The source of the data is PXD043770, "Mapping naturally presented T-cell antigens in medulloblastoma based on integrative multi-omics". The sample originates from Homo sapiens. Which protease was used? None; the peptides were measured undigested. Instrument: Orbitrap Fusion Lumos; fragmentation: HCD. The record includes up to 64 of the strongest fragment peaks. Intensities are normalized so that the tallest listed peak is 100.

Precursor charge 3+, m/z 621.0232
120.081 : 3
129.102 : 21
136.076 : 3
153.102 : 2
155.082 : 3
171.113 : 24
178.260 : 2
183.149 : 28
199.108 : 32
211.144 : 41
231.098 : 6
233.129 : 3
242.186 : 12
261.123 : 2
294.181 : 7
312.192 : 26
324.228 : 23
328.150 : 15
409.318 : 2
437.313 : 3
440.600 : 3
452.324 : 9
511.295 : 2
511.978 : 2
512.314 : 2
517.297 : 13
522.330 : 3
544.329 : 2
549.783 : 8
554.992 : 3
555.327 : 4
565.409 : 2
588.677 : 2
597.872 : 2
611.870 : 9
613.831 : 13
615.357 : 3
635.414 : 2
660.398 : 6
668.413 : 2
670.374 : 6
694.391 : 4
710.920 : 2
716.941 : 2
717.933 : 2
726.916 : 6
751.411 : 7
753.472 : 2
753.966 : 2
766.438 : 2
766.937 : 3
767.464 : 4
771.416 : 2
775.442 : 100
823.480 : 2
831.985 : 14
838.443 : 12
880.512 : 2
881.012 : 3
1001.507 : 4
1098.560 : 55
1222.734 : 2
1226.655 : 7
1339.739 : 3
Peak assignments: 231.10 [y2] | 328.15 [y3] | 694.39 [y6] | 751.41 [y7] | 838.44 [y8] | 1001.51 [y9] | 1098.56 [y10] | 549.78 [y10(2+)] | 1226.66 [y11] | 613.83 [y11(2+)] | 1339.74 [y12] | 670.37 [y12(2+)] | 726.92 [y13(2+)] | 775.44 [y14(2+)] | 517.30 [y14(3+)] | 831.99 [y15(2+)] | 554.99 [y15(3+)] | 880.51 [y16(2+)] | 199.11 [b2] | 312.19 [b3] | 522.33 [b5] | 635.41 [b6] | 512.31 [b9(2+)] | 710.92 [b13(2+)] | 767.46 [b14(2+)] | 766.44 [y14-H2O(2+)] | 294.18 [b3-H2O] | 171.11 [a2] | 155.08 [GP internal] | 183.15 [PL-CO internal] | 211.14 [PL internal] | 233.13 [PY-CO internal] | 242.19 [IK internal] | 261.12 [PY internal] | 324.23 [LPL internal] | 437.31 [LPLI internal] | 452.32 [PLIK internal] | 136.08 [imm Y] | 555.33 [y15(3+) 13C] | 766.94 [y14-H2O(2+) 13C] | 881.01 [y16(2+) 13C]
Best match: TPLPLIKPYSGPRLPPD - very strong, 99%
Modifications: none
Cleavages seen: 14 of 16
From protein: Transcription initiation factor TFIID subunit 9 (TAF9, Q16594)
Location: 102-118
Taxon: Homo sapiens
Measured neutral mass: 1860.048 Da